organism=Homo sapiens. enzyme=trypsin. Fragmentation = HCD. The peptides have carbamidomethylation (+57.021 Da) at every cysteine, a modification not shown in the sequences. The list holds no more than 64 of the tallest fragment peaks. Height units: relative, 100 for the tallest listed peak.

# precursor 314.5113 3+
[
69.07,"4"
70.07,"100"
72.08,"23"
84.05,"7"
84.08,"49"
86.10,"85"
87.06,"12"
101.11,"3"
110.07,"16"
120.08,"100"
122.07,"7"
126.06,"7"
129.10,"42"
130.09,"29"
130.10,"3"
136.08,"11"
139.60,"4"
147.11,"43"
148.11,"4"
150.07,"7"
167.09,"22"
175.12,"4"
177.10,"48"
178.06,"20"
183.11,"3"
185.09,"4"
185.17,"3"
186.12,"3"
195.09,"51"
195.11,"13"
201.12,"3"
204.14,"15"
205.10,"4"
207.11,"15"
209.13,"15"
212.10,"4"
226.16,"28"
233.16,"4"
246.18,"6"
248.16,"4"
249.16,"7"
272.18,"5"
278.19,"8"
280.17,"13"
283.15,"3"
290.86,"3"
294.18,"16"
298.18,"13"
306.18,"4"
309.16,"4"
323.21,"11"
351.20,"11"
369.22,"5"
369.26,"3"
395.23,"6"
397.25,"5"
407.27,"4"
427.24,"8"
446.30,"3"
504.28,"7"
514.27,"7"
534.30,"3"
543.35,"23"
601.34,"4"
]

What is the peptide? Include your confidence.
GFGHPSLVK (prob. 99%)

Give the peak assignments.
* 70.07 = P immonium
* 72.08 = V immonium
* 84.08 = K-NH3 immonium
* 86.10 = L/I immonium
* 101.11 = K immonium
* 110.07 = H immonium
* 120.08 = F immonium
* 129.10 = y1-H2O+
* 130.09 = y1-NH3+
* 130.10 = y1-H2O+ isotope
* 147.11 = y1+
* 167.09 = internal GH-CO
* 177.10 = a2+
* 183.11 = internal SL-H2O
* 185.09 = internal PS
* 195.09 = internal GH
* 201.12 = internal SL
* 205.10 = b2+
* 246.18 = y2+
* 272.18 = y5++
* 280.17 = internal PSL-H2O
* 298.18 = internal PSL
* 369.22 = y7++
* 397.25 = internal PSLV
* 446.30 = y4+
* 543.35 = y5+

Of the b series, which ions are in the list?
b2.